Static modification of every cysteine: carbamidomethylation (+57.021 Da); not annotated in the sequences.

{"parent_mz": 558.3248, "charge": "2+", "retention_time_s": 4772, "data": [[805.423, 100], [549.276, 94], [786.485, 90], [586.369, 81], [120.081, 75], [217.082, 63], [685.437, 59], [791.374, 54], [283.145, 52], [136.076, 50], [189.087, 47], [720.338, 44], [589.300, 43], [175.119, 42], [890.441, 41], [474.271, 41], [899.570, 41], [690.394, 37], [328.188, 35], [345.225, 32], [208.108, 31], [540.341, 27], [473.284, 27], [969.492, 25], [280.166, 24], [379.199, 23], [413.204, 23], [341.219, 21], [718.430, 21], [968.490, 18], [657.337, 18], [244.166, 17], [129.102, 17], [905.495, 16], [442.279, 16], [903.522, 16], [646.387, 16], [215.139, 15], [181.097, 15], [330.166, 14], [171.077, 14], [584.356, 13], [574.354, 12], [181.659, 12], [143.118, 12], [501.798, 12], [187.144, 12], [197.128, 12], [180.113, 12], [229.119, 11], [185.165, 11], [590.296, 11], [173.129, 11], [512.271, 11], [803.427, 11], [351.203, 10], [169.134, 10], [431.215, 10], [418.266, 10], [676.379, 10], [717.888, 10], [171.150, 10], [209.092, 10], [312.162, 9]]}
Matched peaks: y_1 +R 175.12; y_3 +AV 345.23; y_4 +Q 473.28; y_5 +L 586.37; y_6 +V 685.44; y_7 +T 786.49; y_8 +L 899.57; b_2 +SE 217.08; b_3 +L 330.17; b_4 +T 431.22; b_4-18 413.20; b_5-18 512.27; a_2 189.09; internal-VLQ 341.22
First choice: SELTVLQAVR
Certainty: 99%
Molecular formula: C48H86N14O16; Monoisotopic mass: 1114.6346 Da; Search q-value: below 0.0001; Protein: Conserved protein (Rv1126c, O06578); Position in protein: 2-11; Protein's organism: Mycobacterium tuberculosis; Precursor neutral mass: 1114.635 Da; Residues whose order the peaks leave open: S1-E2, A8-V9
Probable second peptide in the scan: FYDTFIGPR, charge 2, m/z 558.28; its peaks: y_4 442.28; y_6 690.39; y_7 805.42; y_8 968.49

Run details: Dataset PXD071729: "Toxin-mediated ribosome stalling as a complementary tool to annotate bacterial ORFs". The sample is from Mycobacterium tuberculosis H37Rv. Enzyme: trypsin. Instrument = Orbitrap Eclipse.